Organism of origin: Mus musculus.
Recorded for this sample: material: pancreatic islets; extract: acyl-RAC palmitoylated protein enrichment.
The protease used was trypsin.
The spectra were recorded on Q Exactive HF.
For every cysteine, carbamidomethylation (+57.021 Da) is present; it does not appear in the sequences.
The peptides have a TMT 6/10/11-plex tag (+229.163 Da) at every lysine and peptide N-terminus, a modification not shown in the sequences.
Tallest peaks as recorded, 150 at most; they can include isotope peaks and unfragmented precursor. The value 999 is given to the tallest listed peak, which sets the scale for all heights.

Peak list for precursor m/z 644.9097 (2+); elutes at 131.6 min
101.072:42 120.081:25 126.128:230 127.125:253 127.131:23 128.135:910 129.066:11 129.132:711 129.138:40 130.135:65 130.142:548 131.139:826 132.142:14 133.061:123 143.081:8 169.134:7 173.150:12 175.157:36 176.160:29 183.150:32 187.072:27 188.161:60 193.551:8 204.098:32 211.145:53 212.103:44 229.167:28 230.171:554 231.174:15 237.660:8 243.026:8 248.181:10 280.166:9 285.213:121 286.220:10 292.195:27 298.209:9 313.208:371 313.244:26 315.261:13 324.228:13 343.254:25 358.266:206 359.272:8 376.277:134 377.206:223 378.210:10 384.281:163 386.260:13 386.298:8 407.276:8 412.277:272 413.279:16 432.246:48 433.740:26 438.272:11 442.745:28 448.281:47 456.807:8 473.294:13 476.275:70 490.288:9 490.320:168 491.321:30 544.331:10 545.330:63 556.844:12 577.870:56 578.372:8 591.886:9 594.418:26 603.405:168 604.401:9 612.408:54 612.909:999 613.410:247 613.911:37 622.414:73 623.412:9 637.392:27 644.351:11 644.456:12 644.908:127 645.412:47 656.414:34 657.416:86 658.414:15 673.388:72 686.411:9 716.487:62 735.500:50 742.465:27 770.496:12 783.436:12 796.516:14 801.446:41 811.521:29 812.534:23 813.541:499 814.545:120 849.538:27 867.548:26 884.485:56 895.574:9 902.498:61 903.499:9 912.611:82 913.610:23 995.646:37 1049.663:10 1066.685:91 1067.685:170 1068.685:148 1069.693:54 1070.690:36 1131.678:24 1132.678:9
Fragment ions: 376.277 y1+; 490.320 y2+; 603.405 y3+; 716.487 y4+; 813.541 y5+; 407.276 y5++; 912.611 y6+; 456.807 y6++; 377.206 b1+; 476.275 b2+; 686.411 b4+; 358.266 y1-H2O+; 473.294 y2-NH3+; 796.516 y5-NH3+; 412.277 b2-CH4SO+; 622.414 b4-CH4SO+; 735.500 b5-CH4SO+; 849.538 b6-CH4SO+; 448.281 a2+; 545.330 a3+; 658.414 a4+; 612.909 p-CH4SO++; 644.908 p++; 324.228 internal PLL; 438.272 internal PLLN; 230.171 tag ion; 126.128 tag reporter; 127.125 tag reporter; 127.131 tag reporter; 128.135 tag reporter; 129.132 tag reporter; 129.138 tag reporter; 130.135 tag reporter; 130.142 tag reporter; 131.139 tag reporter; 132.142 tag reporter M+1; 231.174 tag ion M+1; 359.272 y1-H2O+ M+1; 378.210 b1+ M+1; 413.279 b2-CH4SO+ M+1; 491.321 y2+ M+1; 613.410 p-CH4SO++ M+1; 613.911 p-CH4SO++ M+2; 623.412 b4-CH4SO+ M+1; 645.412 p++ M+1; 814.545 y5+ M+1; 913.610 y6+ M+1
Possible identities:
  M[+15.9949]VPLLNK | almost certain, 99%
Elemental formula: C53[13C]8H107N11[15N]2O14S | Mass error: +4.5 ppm | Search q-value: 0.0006 | From protein: Junction plakoglobin (Jup, Q02257) | Order taken from the database: none